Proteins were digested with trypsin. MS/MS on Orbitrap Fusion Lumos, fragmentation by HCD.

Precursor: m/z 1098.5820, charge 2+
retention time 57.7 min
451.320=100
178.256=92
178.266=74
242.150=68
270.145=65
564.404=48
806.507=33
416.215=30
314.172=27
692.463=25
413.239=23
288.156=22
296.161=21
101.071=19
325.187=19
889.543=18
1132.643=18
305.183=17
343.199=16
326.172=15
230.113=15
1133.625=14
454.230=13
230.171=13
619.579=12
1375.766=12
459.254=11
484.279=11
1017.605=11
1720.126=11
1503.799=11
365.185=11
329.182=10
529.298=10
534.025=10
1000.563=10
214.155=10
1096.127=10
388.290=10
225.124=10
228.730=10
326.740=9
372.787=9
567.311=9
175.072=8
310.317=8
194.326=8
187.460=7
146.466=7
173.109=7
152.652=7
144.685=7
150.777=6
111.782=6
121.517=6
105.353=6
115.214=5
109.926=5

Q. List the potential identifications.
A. SSIQITGALEDQM(ox)NQLK(tmtpro)
Match confidence: 0.99

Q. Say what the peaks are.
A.
451.320: y1
242.150: int(GAL)
270.145: b3-18
564.404: y2
806.507: y4
416.215: b4
314.172: int(ALE)
692.463: y3
288.156: b3
296.161: int(ALE-18)
101.071: imm(Q)
325.187: int(QIT-18)
889.543: y5-64
343.199: int(QIT)
230.113: int(TGA)
1017.605: y6-64
329.182: int(SIQ)
529.298: b5
175.072: b2

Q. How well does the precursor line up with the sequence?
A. Theoretical m/z 1098.5787; mass error +3.0 ppm.

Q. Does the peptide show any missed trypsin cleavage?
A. Zero.

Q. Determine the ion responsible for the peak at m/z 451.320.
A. Ion y1 is the peak at m/z 451.320: the last residue (K), charge 1+.

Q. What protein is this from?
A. Alpha-actinin-2 (Actn2, Q9JI91), residues 663 to 679.